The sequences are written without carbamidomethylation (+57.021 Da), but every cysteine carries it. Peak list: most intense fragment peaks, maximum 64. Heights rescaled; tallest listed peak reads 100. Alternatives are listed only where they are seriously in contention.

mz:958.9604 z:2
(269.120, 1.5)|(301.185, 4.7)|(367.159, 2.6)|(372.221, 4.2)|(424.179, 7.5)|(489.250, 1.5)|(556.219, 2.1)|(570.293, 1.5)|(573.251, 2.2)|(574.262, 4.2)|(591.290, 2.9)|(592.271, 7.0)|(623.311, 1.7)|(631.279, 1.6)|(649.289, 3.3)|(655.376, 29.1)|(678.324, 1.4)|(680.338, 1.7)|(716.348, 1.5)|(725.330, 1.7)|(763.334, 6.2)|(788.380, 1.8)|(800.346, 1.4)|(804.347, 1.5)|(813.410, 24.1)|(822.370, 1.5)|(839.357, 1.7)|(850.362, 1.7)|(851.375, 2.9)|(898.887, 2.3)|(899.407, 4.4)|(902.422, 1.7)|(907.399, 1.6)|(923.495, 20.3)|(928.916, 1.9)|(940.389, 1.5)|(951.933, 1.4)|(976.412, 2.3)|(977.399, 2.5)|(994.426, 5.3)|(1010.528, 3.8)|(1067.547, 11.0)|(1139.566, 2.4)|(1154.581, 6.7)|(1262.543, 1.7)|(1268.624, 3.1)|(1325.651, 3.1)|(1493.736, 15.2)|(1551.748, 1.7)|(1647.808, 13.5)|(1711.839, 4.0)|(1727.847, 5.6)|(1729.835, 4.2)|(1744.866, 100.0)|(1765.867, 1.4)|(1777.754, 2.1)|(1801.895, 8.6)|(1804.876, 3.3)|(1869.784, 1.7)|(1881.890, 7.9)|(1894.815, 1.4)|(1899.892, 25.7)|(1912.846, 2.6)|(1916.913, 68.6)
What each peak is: 301.185 -> y3, 372.221 -> y4, 655.376 -> y7, 923.495 -> y10, 1010.528 -> y11, 1067.547 -> y12, 1154.581 -> y13, 1268.624 -> y14, 1325.651 -> y15, 1493.736 -> y17, 1647.808 -> y19, 1744.866 -> y20, 1801.895 -> y21, 367.159 -> b4, 424.179 -> b5, 592.271 -> b7, 649.289 -> b8, 763.334 -> b9, 850.362 -> b10, 907.399 -> b11, 994.426 -> b12, 1262.543 -> b15, 1727.847 -> y20-NH3, 574.262 -> b7-H2O, 631.279 -> b8-H2O, 976.412 -> b12-H2O, 977.399 -> b12-NH3, 822.370 -> a10, 1916.913 -> precursor
First choice: DGPPGPAGNSGSPGNP(ox)GIAGPK (70%); or other (30%)
Observed mass: 1915.906 Da

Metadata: Sample organism: Mus musculus. Protein cleavage by trypsin. The instrument was timsTOF Pro. Peaks come from MaxQuant's processed lists, in which most multiply charged fragments are given as 1+.